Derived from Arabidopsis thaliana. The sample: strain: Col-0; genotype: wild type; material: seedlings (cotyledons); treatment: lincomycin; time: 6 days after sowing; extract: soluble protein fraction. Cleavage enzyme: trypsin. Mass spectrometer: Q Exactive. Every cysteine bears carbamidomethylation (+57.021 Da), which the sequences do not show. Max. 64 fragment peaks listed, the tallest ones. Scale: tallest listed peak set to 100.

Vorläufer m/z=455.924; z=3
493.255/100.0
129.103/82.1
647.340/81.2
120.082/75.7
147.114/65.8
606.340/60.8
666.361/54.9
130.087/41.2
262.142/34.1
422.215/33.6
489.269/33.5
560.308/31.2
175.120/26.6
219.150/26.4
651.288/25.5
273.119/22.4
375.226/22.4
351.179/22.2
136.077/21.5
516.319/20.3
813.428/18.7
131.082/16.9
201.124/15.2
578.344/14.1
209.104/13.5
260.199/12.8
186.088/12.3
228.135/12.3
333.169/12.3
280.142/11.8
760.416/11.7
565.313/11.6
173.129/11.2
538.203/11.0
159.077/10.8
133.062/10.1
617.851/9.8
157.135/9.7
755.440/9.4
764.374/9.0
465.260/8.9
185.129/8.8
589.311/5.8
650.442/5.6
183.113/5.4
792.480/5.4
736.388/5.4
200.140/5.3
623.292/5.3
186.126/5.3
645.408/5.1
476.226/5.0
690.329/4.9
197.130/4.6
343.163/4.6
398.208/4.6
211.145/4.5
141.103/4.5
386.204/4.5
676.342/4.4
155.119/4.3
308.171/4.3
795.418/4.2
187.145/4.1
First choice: NVHAALLSANLDK
Match probability: 99%
Mods: none | Molecular formula: C59H100N18O19 | Backbone bonds with an ion: 10 of 12 | Measured neutral mass: 1364.750 Da | Stretches of unproven order: N1-H3
Ion assignments:
493.255/100.0 "b5"
129.103/82.1 "y1-H2O"
647.340/81.2 "y6"
120.082/75.7 "unassigned"
147.114/65.8 "y1"
606.340/60.8 "b6"
666.361/54.9 "unassigned"
130.087/41.2 "y1-NH3"
262.142/34.1 "y2"
422.215/33.6 "b4"
489.269/33.5 "y4"
560.308/31.2 "y5"
175.120/26.6 "unassigned"
219.150/26.4 "unassigned"
651.288/25.5 "unassigned"
273.119/22.4 "int. SAN"
375.226/22.4 "y3"
351.179/22.2 "b3"
136.077/21.5 "unassigned"
516.319/20.3 "unassigned"
813.428/18.7 "unassigned"
131.082/16.9 "int. SA-CO"
201.124/15.2 "int. LS"
578.344/14.1 "a6"
209.104/13.5 "int. HA"
260.199/12.8 "unassigned"
186.088/12.3 "int. AN"
228.135/12.3 "int. NL"
333.169/12.3 "b3-H2O"
280.142/11.8 "int. HAA"
760.416/11.7 "y7"
565.313/11.6 "unassigned"
173.129/11.2 "int. LS-CO"
538.203/11.0 "unassigned"
159.077/10.8 "int. SA"
133.062/10.1 "unassigned"
617.851/9.8 "y12-NH3++"
157.135/9.7 "int. AL-CO"
755.440/9.4 "unassigned"
764.374/9.0 "unassigned"
465.260/8.9 "a5"
185.129/8.8 "int. AL"
589.311/5.8 "b6-NH3"
650.442/5.6 "unassigned"
183.113/5.4 "int. LS-H2O"
792.480/5.4 "unassigned"
736.388/5.4 "unassigned"
200.140/5.3 "int. NL-CO"
623.292/5.3 "unassigned"
186.126/5.3 "a2"
645.408/5.1 "unassigned"
476.226/5.0 "b5-NH3"
690.329/4.9 "unassigned"
197.130/4.6 "unassigned"
343.163/4.6 "int. NLD"
398.208/4.6 "unassigned"
211.145/4.5 "unassigned"
141.103/4.5 "unassigned"
386.204/4.5 "int. LSAN"
676.342/4.4 "unassigned"
155.119/4.3 "unassigned"
308.171/4.3 "int. VHA"
795.418/4.2 "unassigned"
187.145/4.1 "unassigned"